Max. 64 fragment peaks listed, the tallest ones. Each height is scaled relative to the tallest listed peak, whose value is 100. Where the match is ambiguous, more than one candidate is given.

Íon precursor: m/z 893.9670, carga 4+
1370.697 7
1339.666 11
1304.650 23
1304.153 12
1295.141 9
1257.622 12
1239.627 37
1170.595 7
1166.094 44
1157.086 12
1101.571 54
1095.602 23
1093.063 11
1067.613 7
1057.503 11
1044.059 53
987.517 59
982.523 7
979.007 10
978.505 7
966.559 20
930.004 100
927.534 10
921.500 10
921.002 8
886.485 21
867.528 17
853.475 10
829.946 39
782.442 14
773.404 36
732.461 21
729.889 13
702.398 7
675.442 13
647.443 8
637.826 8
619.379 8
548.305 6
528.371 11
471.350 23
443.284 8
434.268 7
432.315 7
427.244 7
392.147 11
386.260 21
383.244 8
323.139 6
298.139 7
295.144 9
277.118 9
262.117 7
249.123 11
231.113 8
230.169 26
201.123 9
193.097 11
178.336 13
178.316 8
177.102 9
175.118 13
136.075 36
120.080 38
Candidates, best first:
1. LK[TMT6plex]GFGYAEFEDLDSLLSALSLNEESLGNRR (0.99)
Modified residues: a TMT 6/10/11-plex tag on K2
Molecular formula: C155[13C]4H251N40[15N]O52
Calculated monoisotopic mass: 3571.8361 Da
Precursor mass error: +0.8 ppm
Measured neutral mass: 3571.839 Da
Order taken from the database: L1-K2, A18-L19, S20-E24, S25-R29
Fragment ions:
1370.697 7 [y12-NH3]
1339.666 11 [y24^2]
1304.650 23 [y23^2 isotope]
1304.153 12 [y23^2]
1295.141 9 [y23-H2O^2]
1257.622 12 [y11-NH3]
1239.627 37 [y22^2]
1170.595 7 [y10-NH3]
1166.094 44 [y21^2]
1157.086 12 [y21-H2O^2]
1101.571 54 [y20^2]
1095.602 23 [b8]
1093.063 11 [y20-NH3^2]
1067.613 7 [a8]
1057.503 11 [y9-NH3]
1044.059 53 [y19^2]
987.517 59 [y18^2]
982.523 7 [unassigned]
979.007 10 [y18-NH3^2]
978.505 7 [y18-H2O^2]
966.559 20 [b7]
930.004 100 [y17^2]
927.534 10 [unassigned]
921.500 10 [y17-H2O^2 isotope]
921.002 8 [y17-H2O^2]
886.485 21 [y16^2]
867.528 17 [unassigned]
853.475 10 [unassigned]
829.946 39 [y15^2]
782.442 14 [unassigned]
773.404 36 [y14^2]
732.461 21 [b5]
729.889 13 [y13^2]
702.398 7 [y6]
675.442 13 [b4]
647.443 8 [a4]
637.826 8 [y11^2]
619.379 8 [int. K[TMT6plex]GFG]
548.305 6 [b8^2]
528.371 11 [b3]
471.350 23 [b2]
443.284 8 [unassigned]
434.268 7 [unassigned]
432.315 7 [unassigned]
427.244 7 [unassigned]
392.147 11 [int. FED]
386.260 21 [unassigned]
383.244 8 [unassigned]
323.139 6 [unassigned]
298.139 7 [unassigned]
295.144 9 [unassigned]
277.118 9 [int. EF]
262.117 7 [int. GFG]
249.123 11 [int. EF-CO]
231.113 8 [unassigned]
230.169 26 [cleaved tag]
201.123 9 [int. SL]
193.097 11 [unassigned]
178.336 13 [unassigned]
178.316 8 [unassigned]
177.102 9 [unassigned]
175.118 13 [y1]
136.075 36 [imm(Y)]
120.080 38 [imm(F)]

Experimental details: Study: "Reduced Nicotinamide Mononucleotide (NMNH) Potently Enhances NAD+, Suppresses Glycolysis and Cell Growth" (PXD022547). Source organism: Homo sapiens. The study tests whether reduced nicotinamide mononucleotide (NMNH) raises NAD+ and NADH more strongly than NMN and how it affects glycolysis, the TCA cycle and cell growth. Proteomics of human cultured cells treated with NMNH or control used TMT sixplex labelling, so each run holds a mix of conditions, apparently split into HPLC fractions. Sample conditions: material: cultured cells. The peptides result from digestion with trypsin. Fragmentation was carried out by HCD, with Orbitrap Fusion Lumos as the instrument.